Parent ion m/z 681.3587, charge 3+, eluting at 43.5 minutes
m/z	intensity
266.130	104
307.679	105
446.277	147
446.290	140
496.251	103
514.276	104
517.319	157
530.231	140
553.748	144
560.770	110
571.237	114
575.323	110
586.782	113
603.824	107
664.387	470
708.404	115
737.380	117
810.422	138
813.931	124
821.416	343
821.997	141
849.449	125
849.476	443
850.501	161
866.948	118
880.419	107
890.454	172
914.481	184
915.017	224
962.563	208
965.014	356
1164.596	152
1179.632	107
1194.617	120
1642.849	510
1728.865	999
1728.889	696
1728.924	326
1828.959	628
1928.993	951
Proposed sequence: ITVSGYDKSEIGQFAATVR (90%)
Modifications: none; Chemical formula: C90H144N24O30; Error: +3.1 ppm; Cleavages seen: 9 of 18; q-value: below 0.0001; Neutral mass: 2041.054 Da; Order taken from the database: G5-E10, G12-Q13, A16-R19
Peaks accounted for:
* 1728.865 = y16
* 1928.993 = y18
* 664.387 = y6
* 965.014 = y18^2
* 821.416 = y15^2
* 962.563 = y9
* 914.481 = y17^2
* 517.319 = y5
* 446.277 = y4
* 849.449 = y8

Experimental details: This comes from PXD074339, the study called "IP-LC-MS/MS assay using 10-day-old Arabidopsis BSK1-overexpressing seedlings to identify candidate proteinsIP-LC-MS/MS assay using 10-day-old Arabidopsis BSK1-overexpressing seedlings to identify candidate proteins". Source species: Arabidopsis thaliana. Conditions of this sample: material: seedlings; time: 10 days; extract: anti-GFP immunoprecipitation. The peptides come from proteins digested with trypsin. Instrument: timsTOF Pro (fragmentation by CID).